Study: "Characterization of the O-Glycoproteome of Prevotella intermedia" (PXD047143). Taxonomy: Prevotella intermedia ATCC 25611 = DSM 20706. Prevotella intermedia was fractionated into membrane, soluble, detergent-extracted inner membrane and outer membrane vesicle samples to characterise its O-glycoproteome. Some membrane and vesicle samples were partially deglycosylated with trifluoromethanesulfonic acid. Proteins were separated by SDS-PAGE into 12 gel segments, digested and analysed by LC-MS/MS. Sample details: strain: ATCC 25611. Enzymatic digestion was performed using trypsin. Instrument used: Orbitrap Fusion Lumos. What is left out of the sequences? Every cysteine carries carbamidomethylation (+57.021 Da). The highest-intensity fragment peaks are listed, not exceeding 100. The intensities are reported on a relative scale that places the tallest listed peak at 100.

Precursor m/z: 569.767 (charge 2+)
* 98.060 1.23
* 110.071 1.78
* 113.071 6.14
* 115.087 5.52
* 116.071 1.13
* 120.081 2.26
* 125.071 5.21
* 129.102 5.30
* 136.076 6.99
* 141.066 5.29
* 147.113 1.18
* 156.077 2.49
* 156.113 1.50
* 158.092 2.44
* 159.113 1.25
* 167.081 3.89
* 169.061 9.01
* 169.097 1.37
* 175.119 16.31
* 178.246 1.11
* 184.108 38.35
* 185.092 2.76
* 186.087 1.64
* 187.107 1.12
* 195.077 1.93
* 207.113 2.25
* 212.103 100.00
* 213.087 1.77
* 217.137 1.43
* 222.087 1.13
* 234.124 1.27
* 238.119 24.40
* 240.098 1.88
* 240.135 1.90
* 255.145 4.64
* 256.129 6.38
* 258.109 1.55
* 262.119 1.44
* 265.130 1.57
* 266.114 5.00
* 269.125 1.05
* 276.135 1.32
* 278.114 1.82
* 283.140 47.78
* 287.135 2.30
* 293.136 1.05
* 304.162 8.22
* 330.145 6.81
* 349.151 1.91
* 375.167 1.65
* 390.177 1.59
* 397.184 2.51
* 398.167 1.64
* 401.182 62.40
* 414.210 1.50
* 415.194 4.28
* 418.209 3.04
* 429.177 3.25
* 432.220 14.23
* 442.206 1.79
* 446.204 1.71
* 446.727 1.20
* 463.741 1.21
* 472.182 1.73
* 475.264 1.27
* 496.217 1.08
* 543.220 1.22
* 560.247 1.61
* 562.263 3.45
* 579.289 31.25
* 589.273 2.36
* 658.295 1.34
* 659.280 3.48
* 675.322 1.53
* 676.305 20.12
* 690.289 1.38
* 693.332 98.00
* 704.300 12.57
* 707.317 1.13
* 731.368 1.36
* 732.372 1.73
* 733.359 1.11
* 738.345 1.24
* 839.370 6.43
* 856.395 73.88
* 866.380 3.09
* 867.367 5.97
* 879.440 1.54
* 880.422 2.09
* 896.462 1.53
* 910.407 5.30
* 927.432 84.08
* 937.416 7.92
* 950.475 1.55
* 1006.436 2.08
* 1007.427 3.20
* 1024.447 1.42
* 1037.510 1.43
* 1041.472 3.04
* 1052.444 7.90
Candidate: (+26)-ANAYNFQER
Estimated probability: 0.75
Neutral mass: 1137.519 Da
Matched peaks: {"b1": 98.06, "immonium F": 120.08, "immonium Y": 136.08, "y1-NH3": 158.09, "y1": 175.12, "a2": 184.11, "internal-NA": 186.09, "b2-NH3": 195.08, "b2": 212.10, "internal-NF-CO": 234.12, "internal-QE-H2O": 240.10, "a3": 255.15, "internal-QE": 258.11, "internal-NF": 262.12, "b3-H2O": 265.13, "b3-NH3": 266.11, "internal-FQ": 276.14, "internal-YN": 278.11, "b3": 283.14, "y2-NH3": 287.14, "y2": 304.16, "internal-NAY": 349.15, "internal-NFQ": 390.18, "y3-H2O": 414.21, "y3-NH3": 415.19, "a4": 418.21, "b4-NH3": 429.18, "y3": 432.22, "b4": 446.20, "internal-AYNF": 496.22, "b5-NH3": 543.22, "b5": 560.25, "y4-NH3": 562.26, "y4": 579.29, "y5-H2O": 675.32, "y5-NH3": 676.31, "b6-NH3": 690.29, "y5": 693.33, "b6": 707.32, "y6-NH3": 839.37, "y6": 856.40, "y7-NH3": 910.41, "y7": 927.43, "y8-NH3": 1024.45, "y8": 1041.47}